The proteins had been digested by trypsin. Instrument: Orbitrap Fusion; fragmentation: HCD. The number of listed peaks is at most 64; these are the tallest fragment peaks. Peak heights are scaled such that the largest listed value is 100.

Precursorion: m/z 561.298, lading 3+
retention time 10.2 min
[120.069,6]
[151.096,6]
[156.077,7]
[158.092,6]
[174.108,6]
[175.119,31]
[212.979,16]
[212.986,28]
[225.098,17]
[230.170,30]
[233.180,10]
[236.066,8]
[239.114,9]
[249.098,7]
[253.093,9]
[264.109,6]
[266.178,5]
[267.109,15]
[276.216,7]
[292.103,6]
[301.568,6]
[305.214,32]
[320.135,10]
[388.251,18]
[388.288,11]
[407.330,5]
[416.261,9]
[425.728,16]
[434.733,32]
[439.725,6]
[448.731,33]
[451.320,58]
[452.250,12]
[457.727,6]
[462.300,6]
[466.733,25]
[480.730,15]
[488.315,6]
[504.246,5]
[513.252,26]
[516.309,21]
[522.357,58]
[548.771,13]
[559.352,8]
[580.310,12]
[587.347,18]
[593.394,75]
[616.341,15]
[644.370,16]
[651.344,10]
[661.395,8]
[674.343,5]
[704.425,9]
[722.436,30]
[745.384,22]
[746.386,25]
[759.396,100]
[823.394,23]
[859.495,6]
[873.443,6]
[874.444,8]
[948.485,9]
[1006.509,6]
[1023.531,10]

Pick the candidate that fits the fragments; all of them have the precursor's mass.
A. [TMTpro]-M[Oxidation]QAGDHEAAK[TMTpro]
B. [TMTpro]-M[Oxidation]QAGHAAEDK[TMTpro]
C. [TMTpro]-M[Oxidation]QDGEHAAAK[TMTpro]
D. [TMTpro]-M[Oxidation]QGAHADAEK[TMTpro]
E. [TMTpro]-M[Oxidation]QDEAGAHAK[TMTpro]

Answer: A
The b and y ions that match come to 10 for A, 4 for B, 5 for C, 3 for D and 4 for E.

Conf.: very high
Peak annotations: y1 at 451.320 | y2 at 522.357 | y3 at 593.394 | y4 at 722.436 | y5 at 859.495 | b1 at 452.250 | b2 at 580.310 | b3 at 651.344 | b5 at 823.394 | b6(2+) at 480.730 | y4-H2O at 704.425 | b2-CH4SO at 516.309 | b3-CH4SO at 587.347 | b4-CH4SO at 644.370 | b5-CH4SO at 759.396 | intact tag at 305.214